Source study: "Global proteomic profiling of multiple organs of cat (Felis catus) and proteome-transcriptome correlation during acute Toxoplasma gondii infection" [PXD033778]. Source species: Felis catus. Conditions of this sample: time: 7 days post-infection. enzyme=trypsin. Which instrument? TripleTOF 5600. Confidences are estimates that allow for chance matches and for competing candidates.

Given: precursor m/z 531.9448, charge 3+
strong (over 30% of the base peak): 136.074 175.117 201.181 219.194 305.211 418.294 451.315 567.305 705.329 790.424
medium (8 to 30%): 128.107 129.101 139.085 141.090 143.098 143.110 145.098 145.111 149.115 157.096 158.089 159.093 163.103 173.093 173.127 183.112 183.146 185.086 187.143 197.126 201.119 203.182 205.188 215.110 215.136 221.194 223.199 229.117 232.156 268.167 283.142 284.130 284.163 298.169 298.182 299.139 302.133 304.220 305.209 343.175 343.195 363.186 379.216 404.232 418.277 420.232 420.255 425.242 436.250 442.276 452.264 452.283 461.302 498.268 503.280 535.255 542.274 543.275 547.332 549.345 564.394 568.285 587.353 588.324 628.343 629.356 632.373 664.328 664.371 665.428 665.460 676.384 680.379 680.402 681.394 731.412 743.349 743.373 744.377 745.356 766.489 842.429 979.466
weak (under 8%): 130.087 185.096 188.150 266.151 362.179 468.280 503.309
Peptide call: (itraq8)-LEENVYYFGR
Chance of being right: 0.99
PTMs: an iTRAQ 8-plex tag on the N-terminus | Calculated mass: 1592.8142 Da | Matched intensity: 23% | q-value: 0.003 | Protein: Acyl-CoA dehydrogenase family member 9 (ACAD9, A0ABI7WV24) | Protein positions: 501-510 | Organism: Felis catus | Neutral mass: 1592.813 Da | Order not shown by the fragments: F8-G9
Peak annotations:
- 136.074: imm(Y)
- 705.329: y5
- 418.294: b1
- 175.117: y1
- 305.211: tag ion
- 790.424: b4
- 547.332: b2
- 676.384: b3
- 542.274: y4
- 215.110: y2-NH3
- 379.216: y3
- 362.179: y3-NH3